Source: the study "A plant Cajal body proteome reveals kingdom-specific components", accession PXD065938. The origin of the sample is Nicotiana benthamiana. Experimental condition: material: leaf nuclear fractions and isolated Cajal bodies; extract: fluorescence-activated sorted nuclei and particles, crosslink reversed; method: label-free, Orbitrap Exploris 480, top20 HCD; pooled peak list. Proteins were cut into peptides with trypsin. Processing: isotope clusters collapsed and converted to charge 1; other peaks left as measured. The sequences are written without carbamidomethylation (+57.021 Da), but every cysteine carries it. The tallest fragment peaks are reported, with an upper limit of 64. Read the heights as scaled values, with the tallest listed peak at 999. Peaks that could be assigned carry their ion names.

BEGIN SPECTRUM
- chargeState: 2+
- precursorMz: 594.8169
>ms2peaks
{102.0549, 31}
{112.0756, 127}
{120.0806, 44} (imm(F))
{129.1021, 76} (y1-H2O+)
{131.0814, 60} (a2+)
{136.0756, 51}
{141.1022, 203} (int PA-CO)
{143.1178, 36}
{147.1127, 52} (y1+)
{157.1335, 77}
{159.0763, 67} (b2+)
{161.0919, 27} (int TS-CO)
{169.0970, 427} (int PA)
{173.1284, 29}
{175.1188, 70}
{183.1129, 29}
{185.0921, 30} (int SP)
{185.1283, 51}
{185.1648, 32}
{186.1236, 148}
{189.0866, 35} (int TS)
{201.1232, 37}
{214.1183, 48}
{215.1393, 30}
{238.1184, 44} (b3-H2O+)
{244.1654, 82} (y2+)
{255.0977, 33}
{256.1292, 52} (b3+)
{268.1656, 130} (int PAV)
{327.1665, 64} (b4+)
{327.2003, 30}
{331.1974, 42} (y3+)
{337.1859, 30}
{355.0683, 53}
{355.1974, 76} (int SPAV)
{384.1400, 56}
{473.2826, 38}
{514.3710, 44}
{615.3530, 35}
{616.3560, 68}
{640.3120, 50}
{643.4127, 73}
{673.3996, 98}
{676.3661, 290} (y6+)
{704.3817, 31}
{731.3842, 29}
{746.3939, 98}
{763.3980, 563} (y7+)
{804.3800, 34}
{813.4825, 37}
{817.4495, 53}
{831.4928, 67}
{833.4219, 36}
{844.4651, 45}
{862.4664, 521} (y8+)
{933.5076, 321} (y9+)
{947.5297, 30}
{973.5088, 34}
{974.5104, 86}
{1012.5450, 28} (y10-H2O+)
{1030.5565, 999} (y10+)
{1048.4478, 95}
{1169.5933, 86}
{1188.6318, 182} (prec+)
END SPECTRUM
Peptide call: ASPAVSPFTSPK
Confidence in the match: 99%
Lower-ranked matches: none
Molecular formula: C54H85N13O17
Calculated mass: 1187.6186 Da
Mass error: +0.5 ppm
Backbone bonds with an ion: 8 of 11
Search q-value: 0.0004
Measured neutral mass: 1187.619 Da
Order taken from the database: A1-S2, P7-T9